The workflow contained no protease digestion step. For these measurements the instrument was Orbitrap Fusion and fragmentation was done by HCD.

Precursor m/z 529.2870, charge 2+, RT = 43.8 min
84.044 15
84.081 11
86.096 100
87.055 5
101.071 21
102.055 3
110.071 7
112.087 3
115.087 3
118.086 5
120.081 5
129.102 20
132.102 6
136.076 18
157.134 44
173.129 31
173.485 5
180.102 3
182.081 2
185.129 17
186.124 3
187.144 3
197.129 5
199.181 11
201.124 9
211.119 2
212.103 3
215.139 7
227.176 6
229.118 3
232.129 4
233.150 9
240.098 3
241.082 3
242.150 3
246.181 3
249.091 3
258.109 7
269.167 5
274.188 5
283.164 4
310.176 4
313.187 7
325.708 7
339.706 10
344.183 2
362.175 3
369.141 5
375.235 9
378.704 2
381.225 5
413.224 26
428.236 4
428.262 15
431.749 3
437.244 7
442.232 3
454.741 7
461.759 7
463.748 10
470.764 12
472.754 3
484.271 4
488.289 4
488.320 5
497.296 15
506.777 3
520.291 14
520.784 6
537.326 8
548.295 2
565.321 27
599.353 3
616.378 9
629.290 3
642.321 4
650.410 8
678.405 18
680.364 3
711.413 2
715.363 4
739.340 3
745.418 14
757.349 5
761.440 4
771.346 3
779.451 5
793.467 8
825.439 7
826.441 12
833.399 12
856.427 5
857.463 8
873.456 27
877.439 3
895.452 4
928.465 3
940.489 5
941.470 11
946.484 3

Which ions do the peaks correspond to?
118.086 y1 | 232.129 y2 | 185.129 b2 | 313.187 b3 | 442.232 b4 | 711.413 b6 | 826.441 b7 | 940.489 b8 | 157.134 a2 | 84.044 Imm-E-H2O | 86.096 Imm-L/I | 87.055 Imm-N | 101.071 Imm-Q | 102.055 Imm-E | 112.087 Imm-R-NH3

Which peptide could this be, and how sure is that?
ALQERLDNV
Confidence: 99%
Lower-ranked matches: none

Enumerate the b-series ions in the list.
b2, b3, b4, b6, b7 and b8.

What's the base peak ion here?
The identity of the m/z 86.096 peak is Imm-L/I: the immonium ion of leucine or isoleucine.

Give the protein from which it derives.
Nucleosome assembly protein 1-like 4 (NAP1L4, Q99733), residues 40 to 48.